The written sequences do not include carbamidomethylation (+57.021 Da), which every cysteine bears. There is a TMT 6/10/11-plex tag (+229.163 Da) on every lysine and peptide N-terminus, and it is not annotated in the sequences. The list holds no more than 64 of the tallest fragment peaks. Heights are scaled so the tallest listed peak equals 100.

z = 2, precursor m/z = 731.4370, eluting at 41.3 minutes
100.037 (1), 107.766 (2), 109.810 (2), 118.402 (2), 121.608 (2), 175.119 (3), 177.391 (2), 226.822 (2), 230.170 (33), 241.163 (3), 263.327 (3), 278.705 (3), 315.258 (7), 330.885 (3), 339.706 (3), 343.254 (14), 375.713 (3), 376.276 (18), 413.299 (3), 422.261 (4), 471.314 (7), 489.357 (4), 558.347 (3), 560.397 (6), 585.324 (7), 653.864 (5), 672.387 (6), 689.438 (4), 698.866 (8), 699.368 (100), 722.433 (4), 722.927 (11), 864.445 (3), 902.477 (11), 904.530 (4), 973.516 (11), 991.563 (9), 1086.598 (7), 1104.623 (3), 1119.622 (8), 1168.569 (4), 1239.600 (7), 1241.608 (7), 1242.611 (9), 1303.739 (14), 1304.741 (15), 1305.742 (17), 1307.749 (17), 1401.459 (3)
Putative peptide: LQSNTEALK
How sure: 99%
Next best: none found
Chemical formula: C58[13C]8H114N14[15N]2O20; Calculated monoisotopic mass: 1460.8604 Da; Precursor error: -0.7 ppm; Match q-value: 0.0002; Taxon: Felis catus; Observed mass: 1460.859 Da; Order not shown by the fragments: none
Identified fragments:
376.276,y1
489.357,y2
560.397,y3
689.438,y4
904.530,y6
991.563,y7
1119.622,y8
343.254,b1
471.314,b2
558.347,b3
672.387,b4
902.477,b6
973.516,b7
1086.598,b8
315.258,a1
722.433,precursor-H2O++
722.927,precursor-NH3++
230.170,intact tag

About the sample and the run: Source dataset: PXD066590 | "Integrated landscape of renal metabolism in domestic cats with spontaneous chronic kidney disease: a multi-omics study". This one is from Felis catus. Protease for the digest: trypsin. The instrument used was Orbitrap Fusion Lumos.